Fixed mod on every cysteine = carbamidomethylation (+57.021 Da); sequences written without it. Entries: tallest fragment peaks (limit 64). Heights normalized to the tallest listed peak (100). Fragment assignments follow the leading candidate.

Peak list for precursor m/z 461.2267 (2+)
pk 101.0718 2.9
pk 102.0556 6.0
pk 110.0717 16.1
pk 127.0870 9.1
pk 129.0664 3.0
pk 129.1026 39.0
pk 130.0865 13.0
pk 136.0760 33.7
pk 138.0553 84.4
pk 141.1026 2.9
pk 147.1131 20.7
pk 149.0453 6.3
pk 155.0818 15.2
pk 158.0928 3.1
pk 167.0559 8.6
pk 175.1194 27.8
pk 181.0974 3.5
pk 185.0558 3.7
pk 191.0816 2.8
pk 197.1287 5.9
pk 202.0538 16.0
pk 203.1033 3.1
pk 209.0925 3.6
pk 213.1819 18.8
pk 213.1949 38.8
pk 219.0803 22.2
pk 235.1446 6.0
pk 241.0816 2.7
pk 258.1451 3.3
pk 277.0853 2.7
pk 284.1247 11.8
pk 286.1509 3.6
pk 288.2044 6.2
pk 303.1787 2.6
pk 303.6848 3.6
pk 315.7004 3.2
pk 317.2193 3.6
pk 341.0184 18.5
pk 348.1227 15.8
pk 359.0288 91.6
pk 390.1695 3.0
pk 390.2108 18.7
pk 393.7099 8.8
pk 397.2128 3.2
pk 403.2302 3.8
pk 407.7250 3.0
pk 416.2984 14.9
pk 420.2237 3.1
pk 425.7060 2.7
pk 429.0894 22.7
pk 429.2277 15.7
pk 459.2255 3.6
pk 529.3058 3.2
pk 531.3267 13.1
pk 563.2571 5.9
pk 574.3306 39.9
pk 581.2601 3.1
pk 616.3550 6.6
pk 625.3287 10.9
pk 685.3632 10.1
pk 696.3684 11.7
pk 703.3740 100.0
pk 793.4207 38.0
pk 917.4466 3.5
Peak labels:
y1 +R: 175.1194
y2 +Q: 303.1787
y3 +S: 390.2108
y5 +IA: 574.3306
y6 +E: 703.3740
y7++ +M[Oxidation]: 425.7060
b2 +AM[Oxidation]: 219.0803
b3 +E: 348.1227
y1-NH3: 158.0928
y2-NH3: 286.1509
y6-H2O: 685.3632
y7-CH4SO++: 393.7099
b2-CH4SO: 155.0818
b3-CH4SO: 284.1247
p-CH4SO++: 429.2277
int(M[Oxidation]EI): 390.1695
imm(Q): 101.0718
imm(E): 102.0556
Possible identities:
* AM[Oxidation]EIASQR 0.99
Mods: oxidation on M2
Theoretical neutral mass: 920.4386 Da
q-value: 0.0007
Measured neutral mass: 920.439 Da
Stretches of unproven order: I4-A5

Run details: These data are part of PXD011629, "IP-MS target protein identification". Experimental condition: material: SDS-PAGE gel band of immunoprecipitate; treatment: immunoprecipitation with monoclonal antibody; extract: antibody pull-down, in-gel digest. Protease for the digest: trypsin. The spectra were recorded with HCD fragmentation.